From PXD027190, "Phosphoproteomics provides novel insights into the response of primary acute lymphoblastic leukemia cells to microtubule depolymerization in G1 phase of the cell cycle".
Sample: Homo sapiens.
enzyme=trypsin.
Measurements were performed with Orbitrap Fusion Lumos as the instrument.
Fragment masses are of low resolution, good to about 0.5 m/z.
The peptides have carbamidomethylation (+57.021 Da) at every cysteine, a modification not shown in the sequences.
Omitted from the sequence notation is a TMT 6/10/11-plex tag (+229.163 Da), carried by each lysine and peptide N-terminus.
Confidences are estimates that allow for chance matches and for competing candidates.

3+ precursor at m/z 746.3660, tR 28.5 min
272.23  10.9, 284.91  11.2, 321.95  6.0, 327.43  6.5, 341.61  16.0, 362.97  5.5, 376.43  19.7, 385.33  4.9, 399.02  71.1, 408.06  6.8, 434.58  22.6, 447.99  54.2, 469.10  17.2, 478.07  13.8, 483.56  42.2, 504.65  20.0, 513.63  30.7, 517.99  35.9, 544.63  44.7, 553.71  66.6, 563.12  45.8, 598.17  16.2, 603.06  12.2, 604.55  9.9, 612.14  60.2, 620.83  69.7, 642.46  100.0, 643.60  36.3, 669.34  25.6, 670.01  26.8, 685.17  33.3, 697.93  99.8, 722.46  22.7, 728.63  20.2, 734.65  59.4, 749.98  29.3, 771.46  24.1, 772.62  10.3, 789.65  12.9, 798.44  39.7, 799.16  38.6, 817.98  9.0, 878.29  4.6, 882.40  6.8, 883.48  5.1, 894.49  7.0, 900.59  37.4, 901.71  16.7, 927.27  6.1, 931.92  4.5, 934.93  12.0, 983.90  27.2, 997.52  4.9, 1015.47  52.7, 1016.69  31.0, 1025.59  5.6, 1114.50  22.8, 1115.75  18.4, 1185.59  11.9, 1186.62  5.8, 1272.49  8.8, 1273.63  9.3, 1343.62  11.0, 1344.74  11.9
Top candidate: RLS[Phospho]LDASAVDEEPCLPR (prob. 99%)
Modified residues: phosphorylation on S3 | Formula: C88[13C]4H155N25[15N]O34PS | Theoretical neutral mass: 2236.0762 Da | Precursor mass error: -0.0 ppm | Explained intensity: 61% | From protein: Rho guanine nucleotide exchange factor 18 (ARHGEF18, Q6ZSZ5) | Position in protein: 92-108 | Taxon: Homo sapiens | Neutral mass: 2236.076 Da
Explained peaks: 642.46 y5, 399.02 b5-H3PO4++, 620.83 b10-H3PO4++, 612.14 b9++, 447.99 b5++, 1015.47 y8, 563.12 b9-H3PO4++, 483.56 b6++, 798.44 b12++, 900.59 y7, 643.60 y5 13C, 685.17 b11-H3PO4++, 513.63 b8-H3PO4++, 983.90 b15++, 669.34 b10++, 771.46 y6, 1114.50 y9, 434.58 b6-H3PO4++, 901.71 y7 13C, 341.61 b4-H3PO4++, 478.07 b7-H3PO4++, 789.65 b12-H2O++, 603.06 b9-H2O++, 934.93 b15-H3PO4++, 1185.59 y10, 284.91 b3-H3PO4++, 1343.62 y12, 272.23 y2, 772.62 y6 13C, 1272.49 y11, 894.49 b5, 882.40 y7-H2O, 927.27 b14++, 321.95 y5++, 1186.62 y10 13C, 1025.59 b8-H3PO4, 385.33 y3, 997.52 y8-H2O, 878.29 b14-H3PO4++